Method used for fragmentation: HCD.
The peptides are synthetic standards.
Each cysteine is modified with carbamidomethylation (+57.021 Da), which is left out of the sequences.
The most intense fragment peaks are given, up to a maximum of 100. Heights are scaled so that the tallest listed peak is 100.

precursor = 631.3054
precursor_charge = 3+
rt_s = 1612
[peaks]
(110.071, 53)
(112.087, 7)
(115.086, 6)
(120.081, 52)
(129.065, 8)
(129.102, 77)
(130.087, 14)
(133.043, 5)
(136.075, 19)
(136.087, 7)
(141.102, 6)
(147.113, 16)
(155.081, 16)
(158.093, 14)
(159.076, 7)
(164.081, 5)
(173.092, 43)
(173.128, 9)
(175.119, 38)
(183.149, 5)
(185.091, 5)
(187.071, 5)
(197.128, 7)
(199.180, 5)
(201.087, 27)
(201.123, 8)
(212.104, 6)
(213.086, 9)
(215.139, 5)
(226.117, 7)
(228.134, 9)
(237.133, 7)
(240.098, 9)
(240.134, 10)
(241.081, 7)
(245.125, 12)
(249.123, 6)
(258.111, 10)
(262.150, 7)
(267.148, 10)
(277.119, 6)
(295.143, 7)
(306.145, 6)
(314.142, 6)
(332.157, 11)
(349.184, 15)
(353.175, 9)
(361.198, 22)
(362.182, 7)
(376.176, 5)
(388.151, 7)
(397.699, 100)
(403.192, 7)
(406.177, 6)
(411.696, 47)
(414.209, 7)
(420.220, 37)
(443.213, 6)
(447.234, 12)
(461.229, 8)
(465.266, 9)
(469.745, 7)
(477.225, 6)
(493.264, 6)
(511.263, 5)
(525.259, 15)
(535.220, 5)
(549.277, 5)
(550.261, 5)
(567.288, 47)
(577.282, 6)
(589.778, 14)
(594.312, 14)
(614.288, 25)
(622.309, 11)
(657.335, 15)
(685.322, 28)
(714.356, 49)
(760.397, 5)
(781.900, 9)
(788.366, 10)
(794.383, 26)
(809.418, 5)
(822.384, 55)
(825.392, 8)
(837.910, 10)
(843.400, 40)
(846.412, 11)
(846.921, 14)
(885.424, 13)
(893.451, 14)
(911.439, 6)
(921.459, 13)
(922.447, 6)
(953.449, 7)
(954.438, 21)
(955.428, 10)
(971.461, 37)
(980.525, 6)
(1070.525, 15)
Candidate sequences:
1) AEEQRAHVQEFFASSR (confidence 0.99)
Modifications: none | Monoisotopic mass: 1890.8973 Da | Mass error: -1.5 ppm | Matched intensity: 58% | Observed mass: 1890.894 Da | Order not shown by the fragments: A1-E2, Q4-R5
What each peak is: immonium H 110.071, immonium R-NH3 112.087, immonium F 120.081, y1-NH3 158.093, int AS 159.076, a2 173.092, y1 175.119, b2 201.087, int VQ 228.134, int HV 237.133, y2-NH3 245.125, int EF-CO 249.123, y2 262.150, int FF-CO 267.148, int EF 277.119, int FF 295.143, int FAS 306.145, y3-NH3 332.157, y3 349.184, y4-NH3 403.192, b7²⁺ 411.696, int EQR 414.209, y4 420.220, b8²⁺ 461.229, y8-H2O²⁺ 477.225, int QRAH 493.264, b9²⁺ 525.259, y5-H2O 549.277, y5-NH3 550.261, y5 567.288, b10²⁺ 589.778, b5 614.288, a6 657.335, b6 685.322, y6 714.356, y13²⁺ 781.900, b7 822.384, y7-H2O 825.392, y7 843.400, y14²⁺ 846.412, y14²⁺ 13C 846.921, b8 921.459, y8-H2O 953.449, y8-NH3 954.438, y8 971.461, y9 1070.525